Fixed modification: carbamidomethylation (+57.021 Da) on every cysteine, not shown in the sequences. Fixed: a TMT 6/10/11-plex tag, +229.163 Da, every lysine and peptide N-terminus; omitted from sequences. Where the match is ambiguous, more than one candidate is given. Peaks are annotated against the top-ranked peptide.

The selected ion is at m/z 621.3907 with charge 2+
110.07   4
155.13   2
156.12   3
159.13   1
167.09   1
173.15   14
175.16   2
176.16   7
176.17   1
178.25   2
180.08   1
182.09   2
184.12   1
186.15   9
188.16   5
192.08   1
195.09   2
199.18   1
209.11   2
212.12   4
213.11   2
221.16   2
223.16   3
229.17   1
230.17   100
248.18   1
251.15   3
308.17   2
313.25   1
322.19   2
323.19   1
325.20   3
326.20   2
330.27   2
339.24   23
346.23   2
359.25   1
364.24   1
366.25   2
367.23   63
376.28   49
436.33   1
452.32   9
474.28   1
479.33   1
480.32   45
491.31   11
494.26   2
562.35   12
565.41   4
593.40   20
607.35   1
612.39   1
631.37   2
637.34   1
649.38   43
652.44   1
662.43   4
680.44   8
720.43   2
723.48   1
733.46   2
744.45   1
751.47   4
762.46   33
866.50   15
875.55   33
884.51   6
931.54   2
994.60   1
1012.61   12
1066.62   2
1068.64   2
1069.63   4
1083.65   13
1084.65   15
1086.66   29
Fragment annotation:
376.28 y1 +K
491.31 y2 +D
562.35 y3 +A
649.38 y4 +S
762.46 y5 +I
875.55 y6 +L
367.23 b1 +H
480.32 b2 +L
593.40 b3 +I
680.44 b4 +S
751.47 b5 +A
866.50 b6 +D
359.25 y1-NH3
474.28 y2-NH3
631.37 y4-H2O
744.45 y5-H2O
662.43 b4-H2O
733.46 b5-H2O
339.24 a1
452.32 a2
565.41 a3
652.44 a4
723.48 a5
612.39 precursor-H2O 2+
110.07 imm. H
230.17 whole tag
Call: HLISADK (confident, 99%)
Theoretical neutral mass: 1240.7545 Da
Mass error: +9.9 ppm
Explained intensity: 73%
Source protein: Bifunctional protein FolD 1 (folD1, Q24ZZ6)
Residues: 110-116
Species: Desulfitobacterium hafniense
Measured neutral mass: 1240.767 Da
Order taken from the database: none

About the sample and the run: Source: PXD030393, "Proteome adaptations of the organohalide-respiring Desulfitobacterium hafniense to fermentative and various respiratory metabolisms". The sample comes from Desulfitobacterium hafniense DCB-2. Conditions of this sample: strain: DCB-2; material: cells; extract: OFF-Gel peptide fraction; fraction: 09. The digestion used trypsin. Fragmentation by HCD; spectra measured on Orbitrap Fusion Lumos.